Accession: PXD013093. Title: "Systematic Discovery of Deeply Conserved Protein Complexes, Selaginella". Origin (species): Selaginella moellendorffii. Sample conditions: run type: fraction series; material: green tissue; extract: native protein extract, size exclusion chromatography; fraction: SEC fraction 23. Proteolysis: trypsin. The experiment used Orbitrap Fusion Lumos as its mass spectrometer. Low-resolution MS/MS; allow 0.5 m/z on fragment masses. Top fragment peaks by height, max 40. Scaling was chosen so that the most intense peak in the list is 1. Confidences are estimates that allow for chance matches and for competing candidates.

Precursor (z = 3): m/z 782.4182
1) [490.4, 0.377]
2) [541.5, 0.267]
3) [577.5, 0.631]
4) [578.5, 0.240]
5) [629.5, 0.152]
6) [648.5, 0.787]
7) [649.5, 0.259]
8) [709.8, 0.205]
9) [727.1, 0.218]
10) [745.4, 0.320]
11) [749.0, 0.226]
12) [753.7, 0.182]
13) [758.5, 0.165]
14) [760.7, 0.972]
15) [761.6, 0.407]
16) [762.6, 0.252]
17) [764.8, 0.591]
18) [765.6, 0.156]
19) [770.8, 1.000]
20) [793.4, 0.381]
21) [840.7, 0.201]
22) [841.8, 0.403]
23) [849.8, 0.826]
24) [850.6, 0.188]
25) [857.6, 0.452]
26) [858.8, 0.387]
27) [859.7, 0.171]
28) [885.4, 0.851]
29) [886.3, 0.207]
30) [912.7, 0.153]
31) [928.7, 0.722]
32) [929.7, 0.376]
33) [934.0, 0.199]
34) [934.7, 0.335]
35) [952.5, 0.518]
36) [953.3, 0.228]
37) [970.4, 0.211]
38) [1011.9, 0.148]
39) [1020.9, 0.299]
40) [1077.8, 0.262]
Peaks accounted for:
* 490.4 = y4
* 577.5 = y5
* 648.5 = y6
* 761.6 = y7
* 709.8 = y13++
* 745.4 = y14++
* 952.5 = y17++
* 629.5 = b5
* 758.5 = b6
* 857.6 = b7
* 793.4 = b14++
* 849.8 = b15++
* 885.4 = b16++
* 840.7 = b15-H2O++
* 1020.9 = b19-H2O++
* 928.7 = b17++ or b8
* 578.5 = y5 isotope
* 649.5 = y6 isotope
* 762.6 = y7 isotope
Match: EVDVWEVAPLFADLLASTTIR
Confidence: 0.90
Calculated mass: 2344.2315 Da; Precursor error: +0.6 ppm; Share of listed intensity explained: 54%; Bond coverage: 9 of 20; Residues whose order the peaks leave open: E1-V4, P9-L14, T18-R21